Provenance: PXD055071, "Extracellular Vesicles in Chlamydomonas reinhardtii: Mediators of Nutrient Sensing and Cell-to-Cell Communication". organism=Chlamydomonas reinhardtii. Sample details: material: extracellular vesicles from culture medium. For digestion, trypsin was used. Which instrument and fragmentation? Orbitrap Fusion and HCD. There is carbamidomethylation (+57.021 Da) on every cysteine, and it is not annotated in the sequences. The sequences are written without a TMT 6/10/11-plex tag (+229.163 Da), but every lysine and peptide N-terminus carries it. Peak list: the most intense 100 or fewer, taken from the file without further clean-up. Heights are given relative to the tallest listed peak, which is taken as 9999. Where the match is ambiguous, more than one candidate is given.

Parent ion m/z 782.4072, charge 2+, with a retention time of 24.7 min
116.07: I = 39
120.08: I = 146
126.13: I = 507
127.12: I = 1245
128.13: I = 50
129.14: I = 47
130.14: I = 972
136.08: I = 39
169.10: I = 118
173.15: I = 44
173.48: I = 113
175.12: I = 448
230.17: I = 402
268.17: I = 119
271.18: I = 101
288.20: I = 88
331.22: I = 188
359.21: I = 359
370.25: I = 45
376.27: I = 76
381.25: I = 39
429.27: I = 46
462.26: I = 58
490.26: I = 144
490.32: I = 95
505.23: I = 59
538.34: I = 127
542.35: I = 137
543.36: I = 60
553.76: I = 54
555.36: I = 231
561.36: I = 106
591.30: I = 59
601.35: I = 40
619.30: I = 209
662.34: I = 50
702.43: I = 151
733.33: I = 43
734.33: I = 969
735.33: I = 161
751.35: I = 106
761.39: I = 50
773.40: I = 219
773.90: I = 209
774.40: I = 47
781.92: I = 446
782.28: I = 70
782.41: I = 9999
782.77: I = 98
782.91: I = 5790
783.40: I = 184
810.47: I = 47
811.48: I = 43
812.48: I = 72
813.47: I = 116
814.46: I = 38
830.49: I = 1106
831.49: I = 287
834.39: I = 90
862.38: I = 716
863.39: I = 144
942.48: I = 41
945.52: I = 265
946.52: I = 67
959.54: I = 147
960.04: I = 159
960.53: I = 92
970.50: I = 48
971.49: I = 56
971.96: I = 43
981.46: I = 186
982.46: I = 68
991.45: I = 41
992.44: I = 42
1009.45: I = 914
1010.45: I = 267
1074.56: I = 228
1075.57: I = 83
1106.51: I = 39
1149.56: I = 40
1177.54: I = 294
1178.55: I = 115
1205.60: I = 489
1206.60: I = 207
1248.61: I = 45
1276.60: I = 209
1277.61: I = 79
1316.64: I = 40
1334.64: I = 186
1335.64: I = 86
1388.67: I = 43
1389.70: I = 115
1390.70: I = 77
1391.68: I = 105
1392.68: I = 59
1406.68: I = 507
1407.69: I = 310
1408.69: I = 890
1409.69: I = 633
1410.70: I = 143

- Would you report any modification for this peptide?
  No reportable modification.

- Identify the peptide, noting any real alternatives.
  EMEDQFPAVIR (confidence 0.99)

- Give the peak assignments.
  imm. F: 120.08
reporter ion: 126.13
reporter ion: 127.12
reporter ion: 128.13
reporter ion: 129.14
reporter ion: 130.14
internal PA: 169.10
y1: 175.12
cleaved tag: 230.17
internal PAV: 268.17
y2-NH3: 271.18
y2: 288.20
a1: 331.22
b1: 359.21
y3-NH3: 370.25
internal PAVI: 381.25
a2: 462.26
b2: 490.26
y5-NH3: 538.34
y5: 555.36
a3: 591.30
b3: 619.30
y6: 702.43
b4: 734.33
b4 isotope: 735.33
precursor-H2O++: 773.40
precursor-H2O++ isotope: 773.90
precursor-H2O++ 2nd isotope: 774.40
precursor++: 782.41
precursor++ isotope: 782.91
y7-NH3: 813.47
y7: 830.49
y7 isotope: 831.49
a5: 834.39
b5: 862.38
b5 isotope: 863.39
y8: 945.52
y8 isotope: 946.52
a6: 981.46
a6 isotope: 982.46
b6: 1009.45
b6 isotope: 1010.45
y9: 1074.56
y9 isotope: 1075.57
b7: 1106.51
b8: 1177.54
b8 isotope: 1178.55
y10: 1205.60
y10 isotope: 1206.60
a9: 1248.61
b9: 1276.60
b9 isotope: 1277.61
b10: 1389.70
b10 isotope: 1390.70

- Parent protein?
  Ion transport domain-containing protein (CHLRE_10g434600v5, A0A2K3DA34), residues 1775 to 1785.

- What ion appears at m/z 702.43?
  m/z 702.43 is labelled y6, which refers to the last 6 residues (FPAVIR), charge 1+.